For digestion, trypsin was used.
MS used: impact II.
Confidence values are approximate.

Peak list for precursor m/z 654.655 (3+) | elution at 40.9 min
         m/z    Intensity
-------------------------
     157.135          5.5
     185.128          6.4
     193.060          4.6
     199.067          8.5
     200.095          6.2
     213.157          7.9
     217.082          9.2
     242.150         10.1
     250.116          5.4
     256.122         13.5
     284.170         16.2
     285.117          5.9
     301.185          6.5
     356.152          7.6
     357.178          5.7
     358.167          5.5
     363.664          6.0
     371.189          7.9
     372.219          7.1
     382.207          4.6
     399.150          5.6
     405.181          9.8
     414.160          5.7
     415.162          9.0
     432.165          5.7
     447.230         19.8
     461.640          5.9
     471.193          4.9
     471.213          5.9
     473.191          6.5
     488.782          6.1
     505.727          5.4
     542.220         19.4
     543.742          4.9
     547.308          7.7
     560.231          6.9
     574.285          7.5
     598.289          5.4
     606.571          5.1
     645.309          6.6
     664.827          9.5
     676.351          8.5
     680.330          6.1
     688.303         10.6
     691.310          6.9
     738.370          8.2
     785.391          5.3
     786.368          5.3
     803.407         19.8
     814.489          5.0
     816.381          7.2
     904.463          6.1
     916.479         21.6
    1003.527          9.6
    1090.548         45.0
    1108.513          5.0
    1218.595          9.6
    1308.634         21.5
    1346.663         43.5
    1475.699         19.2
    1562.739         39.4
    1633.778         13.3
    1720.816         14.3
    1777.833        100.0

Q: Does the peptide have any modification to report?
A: No, nothing to report.

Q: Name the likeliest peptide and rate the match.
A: AIGSASEGAQSSLQEVYHK [0.99]

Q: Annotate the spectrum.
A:
m/z 157.14: a2
m/z 185.13: b2
m/z 217.08: internal SE
m/z 242.15: b3
m/z 284.17: y2
m/z 357.18: internal QEV
m/z 371.19: internal LQE
m/z 382.21: b5-H2O
m/z 447.23: y3
m/z 598.29: b7-H2O
m/z 664.83: y12-H2O++
m/z 738.37: y13++
m/z 785.39: y6-H2O
m/z 786.37: y6-NH3
m/z 803.41: y6
m/z 916.48: y7
m/z 1003.53: y8
m/z 1090.55: y9
m/z 1218.60: y10
m/z 1346.66: y12
m/z 1475.70: y13
m/z 1562.74: y14
m/z 1633.78: y15
m/z 1720.82: y16
m/z 1777.83: y17